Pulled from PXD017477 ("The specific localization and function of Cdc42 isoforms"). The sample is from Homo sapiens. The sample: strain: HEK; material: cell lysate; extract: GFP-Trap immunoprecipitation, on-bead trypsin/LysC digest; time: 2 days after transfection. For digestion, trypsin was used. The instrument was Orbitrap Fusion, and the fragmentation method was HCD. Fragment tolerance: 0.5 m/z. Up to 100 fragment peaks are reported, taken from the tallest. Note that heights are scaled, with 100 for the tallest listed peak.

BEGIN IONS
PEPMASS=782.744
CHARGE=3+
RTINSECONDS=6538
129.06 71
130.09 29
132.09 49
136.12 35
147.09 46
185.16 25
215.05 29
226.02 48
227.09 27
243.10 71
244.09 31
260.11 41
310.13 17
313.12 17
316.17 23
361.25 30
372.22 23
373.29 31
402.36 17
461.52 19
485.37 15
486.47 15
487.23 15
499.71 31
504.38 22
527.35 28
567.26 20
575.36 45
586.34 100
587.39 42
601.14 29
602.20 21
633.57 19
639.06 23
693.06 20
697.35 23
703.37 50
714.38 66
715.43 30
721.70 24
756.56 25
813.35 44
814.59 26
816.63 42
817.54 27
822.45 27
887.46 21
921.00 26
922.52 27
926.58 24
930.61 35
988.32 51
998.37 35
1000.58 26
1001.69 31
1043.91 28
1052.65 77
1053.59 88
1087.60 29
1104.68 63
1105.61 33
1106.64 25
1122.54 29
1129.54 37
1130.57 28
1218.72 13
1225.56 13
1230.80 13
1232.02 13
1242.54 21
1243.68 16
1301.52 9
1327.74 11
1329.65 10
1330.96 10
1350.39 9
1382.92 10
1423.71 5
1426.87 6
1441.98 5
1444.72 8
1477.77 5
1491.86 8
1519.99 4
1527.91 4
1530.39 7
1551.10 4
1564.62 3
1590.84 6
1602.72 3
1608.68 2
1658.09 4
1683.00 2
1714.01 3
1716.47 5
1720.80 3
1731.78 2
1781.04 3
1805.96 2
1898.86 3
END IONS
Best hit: NQEDLLREMISSNIQAMIIK
Match confidence: 99%
Chemical formula: C99H172N28O33S2; Theoretical neutral mass: 2345.2083 Da; Matched intensity: 43%; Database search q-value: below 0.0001; From protein: Diphthine--ammonia ligase (DPH6, Q7L8W6); Position in protein: 145-164; Species: Homo sapiens; Order not fixed by the main ion series: N1-Q2, L5-R7, S12-N13
Identified fragments:
m/z 147.09: y1
m/z 260.11: y2
m/z 373.29: y3
m/z 504.38: y4
m/z 575.36: y5
m/z 703.37: y6
m/z 816.63: y7
m/z 1104.68: y10
m/z 1477.77: y13
m/z 988.32: y17++
m/z 1052.65: y18++
m/z 243.10: b2
m/z 372.22: b3
m/z 487.23: b4
m/z 998.37: b8
m/z 499.71: b8++
m/z 1129.54: b9
m/z 1242.54: b10
m/z 1329.65: b11
m/z 822.45: b14++
m/z 129.06: y1-H2O
m/z 1000.58: y9-NH3
m/z 1087.60: y10-NH3
m/z 813.35: b14-H2O++
m/z 215.05: a2
m/z 930.61: y8 or y16++
m/z 1105.61: y10 iso1
m/z 1130.57: b9 iso1
m/z 1243.68: b10 iso1